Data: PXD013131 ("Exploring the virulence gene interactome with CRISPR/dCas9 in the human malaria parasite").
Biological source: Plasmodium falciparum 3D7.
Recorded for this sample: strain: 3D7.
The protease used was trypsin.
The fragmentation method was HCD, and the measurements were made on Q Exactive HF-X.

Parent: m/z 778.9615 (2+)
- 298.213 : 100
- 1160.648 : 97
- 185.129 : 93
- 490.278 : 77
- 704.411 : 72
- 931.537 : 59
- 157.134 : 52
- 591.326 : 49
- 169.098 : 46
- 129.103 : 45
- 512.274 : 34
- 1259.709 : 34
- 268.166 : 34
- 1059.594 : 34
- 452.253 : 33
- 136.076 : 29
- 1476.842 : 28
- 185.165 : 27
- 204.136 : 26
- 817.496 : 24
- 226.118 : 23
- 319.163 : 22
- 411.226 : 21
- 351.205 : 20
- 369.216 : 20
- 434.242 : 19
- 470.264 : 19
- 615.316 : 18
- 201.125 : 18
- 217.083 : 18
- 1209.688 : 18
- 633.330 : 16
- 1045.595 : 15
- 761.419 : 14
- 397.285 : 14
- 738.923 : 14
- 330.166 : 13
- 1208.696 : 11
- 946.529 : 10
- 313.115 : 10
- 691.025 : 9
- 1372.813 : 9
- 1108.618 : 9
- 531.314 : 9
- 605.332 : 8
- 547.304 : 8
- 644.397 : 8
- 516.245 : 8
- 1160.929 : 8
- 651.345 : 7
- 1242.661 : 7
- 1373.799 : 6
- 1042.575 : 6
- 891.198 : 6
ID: AILVTQNILTPFAR, near certain
Modifications: none | Formula: C72H121N19O19 | Theoretical neutral mass: 1555.9086 Da | Precursor mass error: -0.1 ppm | Explained intensity: 51% | Cleavages seen: 9 of 13 | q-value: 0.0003 | Protein: DNA-directed RNA polymerases I, II, and III subunit RPABC1, putative (PF3D7_1364800, Q8ID59) | Protein's organism: Plasmodium falciparum | Precursor neutral mass: 1555.908 Da | Stretches of unproven order: A1-I2, P11-R14
Explained peaks: b3 298.213, y10 1160.648, b2 185.129, y4 490.278, y6 704.411, y8 931.537, a2 157.134, y5 591.326, y11 1259.709, y9 1059.594, y7 817.496, int(VT) 201.125, b4 397.285, y9-NH3 1042.575